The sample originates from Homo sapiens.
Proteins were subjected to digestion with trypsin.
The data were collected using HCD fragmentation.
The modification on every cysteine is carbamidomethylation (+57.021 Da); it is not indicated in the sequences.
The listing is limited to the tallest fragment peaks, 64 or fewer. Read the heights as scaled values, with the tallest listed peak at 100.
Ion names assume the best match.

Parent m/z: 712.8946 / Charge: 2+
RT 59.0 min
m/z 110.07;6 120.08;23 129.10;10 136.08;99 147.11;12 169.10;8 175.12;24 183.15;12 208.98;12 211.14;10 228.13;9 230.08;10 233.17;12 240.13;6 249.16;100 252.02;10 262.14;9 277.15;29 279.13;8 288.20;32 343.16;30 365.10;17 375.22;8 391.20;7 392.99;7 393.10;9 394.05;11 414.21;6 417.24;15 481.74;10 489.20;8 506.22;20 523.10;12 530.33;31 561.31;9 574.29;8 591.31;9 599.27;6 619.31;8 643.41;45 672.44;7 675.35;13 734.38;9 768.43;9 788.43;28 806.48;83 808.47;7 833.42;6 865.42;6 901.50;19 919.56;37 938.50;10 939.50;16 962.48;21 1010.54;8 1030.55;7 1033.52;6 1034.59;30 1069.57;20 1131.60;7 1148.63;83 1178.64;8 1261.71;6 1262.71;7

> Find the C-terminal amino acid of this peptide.
That is arginine (R).

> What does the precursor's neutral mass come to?
First m/z − 1.00728, then × 2: 1423.775 Da.

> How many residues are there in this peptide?
Residues: 11.

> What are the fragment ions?
Imm-Y: 136.08
y1: 175.12
int. LN: 228.13
int. ND: 230.08
a2: 249.16
b2: 277.15
y2: 288.20
int. LND: 343.16
b3: 391.20
y3: 417.24
b4-NH3: 489.20
b4: 506.22
y4: 530.33
a5: 591.31
b5: 619.31
y5: 643.41
y6: 806.48
y7: 919.56
y8: 1034.59
y9-NH3: 1131.60
y9: 1148.63
y10: 1261.71
y10 isotope: 1262.71

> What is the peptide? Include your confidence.
YLNDLYILELR (confidence 0.99)

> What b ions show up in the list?
b2, b3, b4 and b5.

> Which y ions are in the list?
y1, y2, y3, y4, y5, y6, y7, y8, y9 and y10.

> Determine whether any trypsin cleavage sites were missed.
The peptide contains none.

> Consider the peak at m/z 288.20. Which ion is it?
Ion: y2. m/z: 288.20. Corresponds to the last 2 residues (LR), charge 1+.